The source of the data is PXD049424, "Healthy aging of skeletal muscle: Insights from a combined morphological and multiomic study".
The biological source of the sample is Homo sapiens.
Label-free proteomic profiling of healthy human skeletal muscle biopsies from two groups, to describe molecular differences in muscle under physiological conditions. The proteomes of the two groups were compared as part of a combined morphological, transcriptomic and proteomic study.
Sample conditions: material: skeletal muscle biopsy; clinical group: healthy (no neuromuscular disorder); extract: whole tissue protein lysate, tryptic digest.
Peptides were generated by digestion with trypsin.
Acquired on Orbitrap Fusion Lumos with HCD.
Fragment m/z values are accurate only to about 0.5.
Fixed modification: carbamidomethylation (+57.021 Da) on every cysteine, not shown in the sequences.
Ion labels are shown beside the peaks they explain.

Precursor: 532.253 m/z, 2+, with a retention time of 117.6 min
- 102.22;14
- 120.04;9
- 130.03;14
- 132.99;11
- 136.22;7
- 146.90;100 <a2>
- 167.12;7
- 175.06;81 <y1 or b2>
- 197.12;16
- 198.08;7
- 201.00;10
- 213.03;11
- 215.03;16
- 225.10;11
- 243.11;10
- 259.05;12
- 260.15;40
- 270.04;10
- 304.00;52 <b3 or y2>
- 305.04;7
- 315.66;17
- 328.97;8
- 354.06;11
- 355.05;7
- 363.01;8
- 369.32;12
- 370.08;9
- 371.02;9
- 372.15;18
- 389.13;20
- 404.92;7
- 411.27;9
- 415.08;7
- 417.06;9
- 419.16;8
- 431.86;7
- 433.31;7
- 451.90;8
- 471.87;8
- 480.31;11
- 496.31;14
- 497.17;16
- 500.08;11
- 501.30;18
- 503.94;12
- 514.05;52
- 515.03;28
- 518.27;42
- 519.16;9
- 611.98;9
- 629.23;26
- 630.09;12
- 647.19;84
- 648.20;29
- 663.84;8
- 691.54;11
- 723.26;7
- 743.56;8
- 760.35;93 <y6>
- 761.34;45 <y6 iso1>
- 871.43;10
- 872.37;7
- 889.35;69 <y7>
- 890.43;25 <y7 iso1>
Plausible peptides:
1. SSEEAQKER: likely, 80%
2. other: long shot, 20%
Observed mass: 1062.491 Da